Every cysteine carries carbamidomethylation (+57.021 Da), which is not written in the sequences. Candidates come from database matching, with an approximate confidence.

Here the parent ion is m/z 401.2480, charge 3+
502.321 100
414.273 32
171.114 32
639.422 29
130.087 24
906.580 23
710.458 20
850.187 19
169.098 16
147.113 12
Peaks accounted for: 147.113 y1 +K, 414.273 y4 +PAV, 639.422 y6 +PK, 710.458 y7 +A, 906.580 y9 +PV, 502.321 y10²⁺ +P, 130.087 y1-NH3, 171.114 a2, 169.098 internal AP
Best candidate: TPPPVAPKPAVK
P(correct): 99%
Next best: n/a
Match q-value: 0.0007
From protein: Synaptopodin-2 (Synpo2, Q91YE8)
Neutral mass: 1200.722 Da
Order not fixed by the main ion series: T1-P2, P4-V5, P7-K8, P9-V11

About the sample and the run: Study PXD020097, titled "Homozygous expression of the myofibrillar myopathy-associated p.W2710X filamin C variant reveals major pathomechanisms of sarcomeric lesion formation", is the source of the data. The sample was sourced from Mus musculus. Experimental condition: material: soleus muscle fiber sarcoplasm, laser-microdissected; extract: tryptic digest. The peptides come from proteins digested with trypsin. MS/MS acquired on Q Exactive.